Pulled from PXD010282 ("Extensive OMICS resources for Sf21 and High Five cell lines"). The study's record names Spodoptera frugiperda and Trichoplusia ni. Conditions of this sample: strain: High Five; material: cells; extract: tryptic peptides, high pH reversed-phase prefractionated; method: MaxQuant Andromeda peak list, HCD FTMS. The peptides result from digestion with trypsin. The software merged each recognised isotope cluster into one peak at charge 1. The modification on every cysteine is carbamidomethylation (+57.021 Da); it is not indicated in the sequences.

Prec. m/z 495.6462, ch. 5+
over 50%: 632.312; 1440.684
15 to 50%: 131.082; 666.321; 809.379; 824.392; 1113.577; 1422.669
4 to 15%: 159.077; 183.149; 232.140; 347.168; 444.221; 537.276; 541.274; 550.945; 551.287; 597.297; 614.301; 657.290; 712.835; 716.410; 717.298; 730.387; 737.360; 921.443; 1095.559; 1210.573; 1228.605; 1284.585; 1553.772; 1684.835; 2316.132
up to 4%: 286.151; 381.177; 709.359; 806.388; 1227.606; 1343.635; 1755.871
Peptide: SAERPPADPLPDDLPRDERN(+0.98)GR - 98%
Calculated mass: 2473.1946 Da
Precursor mass error: +0.0 ppm
Intensity explained: 71%
Source protein: Eukaryotic translation initiation factor 4B (LOC113503740, A0A7E5WMP7)
Position in protein: 518-539
Organism: Trichoplusia ni
Annotation: 1440.684 y12 | 632.312 y5 | 824.392 b8 | 1422.669 y12-H2O | 131.082 a2 | 1113.577 y9 | 2316.132 y20 | 232.140 y2 | 1095.559 y9-H2O | 1553.772 y13 | 159.077 b2 | 347.168 y3 | 1228.605 y10 | 541.274 b5 | 444.221 b4 | 550.945 y14+++ | 614.301 y5-H2O | 921.443 b9 | 709.359 b7 | 1343.635 y11 | 381.177 int PPAD | 806.388 b8-H2O | 286.151 int ER